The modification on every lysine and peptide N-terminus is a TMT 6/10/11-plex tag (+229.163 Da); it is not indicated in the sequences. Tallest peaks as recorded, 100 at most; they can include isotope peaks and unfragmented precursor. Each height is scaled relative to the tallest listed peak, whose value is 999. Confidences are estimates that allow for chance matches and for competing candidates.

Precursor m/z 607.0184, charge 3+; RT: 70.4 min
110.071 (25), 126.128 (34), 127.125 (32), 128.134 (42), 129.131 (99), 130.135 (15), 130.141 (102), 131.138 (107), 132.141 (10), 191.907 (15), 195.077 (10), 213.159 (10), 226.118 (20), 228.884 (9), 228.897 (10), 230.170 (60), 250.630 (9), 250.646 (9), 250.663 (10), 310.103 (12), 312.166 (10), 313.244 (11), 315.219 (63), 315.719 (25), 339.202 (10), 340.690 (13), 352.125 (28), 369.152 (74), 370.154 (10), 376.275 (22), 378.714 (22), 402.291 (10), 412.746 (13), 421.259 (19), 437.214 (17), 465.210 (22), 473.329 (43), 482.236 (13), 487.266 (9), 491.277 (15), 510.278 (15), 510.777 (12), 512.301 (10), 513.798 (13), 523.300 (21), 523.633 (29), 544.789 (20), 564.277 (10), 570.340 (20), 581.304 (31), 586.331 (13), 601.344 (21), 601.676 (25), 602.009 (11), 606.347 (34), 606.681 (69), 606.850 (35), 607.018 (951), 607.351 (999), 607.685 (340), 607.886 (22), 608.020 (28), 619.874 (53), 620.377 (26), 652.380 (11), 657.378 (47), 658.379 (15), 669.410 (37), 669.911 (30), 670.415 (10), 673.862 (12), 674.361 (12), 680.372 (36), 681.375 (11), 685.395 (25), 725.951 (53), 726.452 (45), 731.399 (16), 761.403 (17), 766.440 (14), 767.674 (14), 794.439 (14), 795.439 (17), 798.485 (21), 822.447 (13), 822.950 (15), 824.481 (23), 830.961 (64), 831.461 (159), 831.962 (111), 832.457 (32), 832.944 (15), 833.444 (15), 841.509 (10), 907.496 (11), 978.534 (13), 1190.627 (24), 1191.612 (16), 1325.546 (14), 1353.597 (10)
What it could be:
* ELENFQSIVGPK 90%
Mods: only the fixed ones; Monoisotopic mass: 1818.0293 Da; Neutral mass: 1818.033 Da
Ion assignments:
- 607.351: p+++ iso1
- 607.018: p+++
- 607.685: p+++ iso2
- 131.138: reporter
- 130.141: reporter
- 129.131: reporter
- 230.170: whole tag
- 473.329: y2
- 128.134: reporter
- 126.128: reporter
- 127.125: reporter
- 608.020: p+++ iso3
- 1190.627: b8
- 376.275: y1
- 601.344: b3
- 130.135: reporter
- 132.141: reporter iso1

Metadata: This one is from Lacticaseibacillus rhamnosus. The sample: strain: BS-Pro-8 (KCTC 15876BP); material: bacterial vesicles (extracellular vesicles and cell-derived vesicles, pooled); method: TMT 6-plex, nano-LC C18, Orbitrap Exploris 480; tmt channels: extracellular vesicles and cell-derived vesicles. Protein digestion was performed with trypsin. Which fragmentation method? HCD.